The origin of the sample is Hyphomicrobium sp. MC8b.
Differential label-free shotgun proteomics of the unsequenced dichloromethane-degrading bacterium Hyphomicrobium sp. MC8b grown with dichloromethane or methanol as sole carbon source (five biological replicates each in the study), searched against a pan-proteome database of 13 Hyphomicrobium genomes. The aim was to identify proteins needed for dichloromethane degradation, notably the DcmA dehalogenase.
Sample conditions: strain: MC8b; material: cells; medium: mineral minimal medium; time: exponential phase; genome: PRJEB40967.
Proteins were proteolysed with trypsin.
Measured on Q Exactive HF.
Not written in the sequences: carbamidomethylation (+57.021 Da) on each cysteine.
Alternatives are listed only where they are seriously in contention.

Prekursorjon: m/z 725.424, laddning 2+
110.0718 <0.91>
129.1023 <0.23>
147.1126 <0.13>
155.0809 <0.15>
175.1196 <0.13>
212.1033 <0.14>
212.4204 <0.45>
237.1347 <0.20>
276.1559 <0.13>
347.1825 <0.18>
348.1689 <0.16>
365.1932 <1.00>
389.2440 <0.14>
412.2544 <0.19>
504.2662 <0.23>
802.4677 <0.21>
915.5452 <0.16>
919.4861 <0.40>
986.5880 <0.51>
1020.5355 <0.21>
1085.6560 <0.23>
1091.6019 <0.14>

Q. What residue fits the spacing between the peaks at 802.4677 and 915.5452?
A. Subtraction gives 113.0775, which matches the residue mass of leucine or isoleucine (L/I) (113.0841).

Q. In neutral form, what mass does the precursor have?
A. 1448.833 Da, which is the difference m/z − 1.00728 multiplied by 2.

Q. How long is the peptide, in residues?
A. Peptide length = 13 residues.

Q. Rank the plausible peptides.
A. LNHVAIAVKDLEK (confidence 99%)

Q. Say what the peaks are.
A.
mz,ion
110.0718,Imm-H
129.1023,y1-H2O
147.1126,y1
237.1347,internal HV
276.1559,y2
347.1825,b3-H2O
348.1689,b3-NH3
365.1932,b3
389.2440,y3
504.2662,y4
802.4677,y7
915.5452,y8
986.5880,y9
1085.6560,y10

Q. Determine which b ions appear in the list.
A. b3.

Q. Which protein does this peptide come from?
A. methylmalonyl-CoA epimerase (HYPDE_28923, N0B3A6, Hyphomicrobium denitrificans), residues 5 to 17.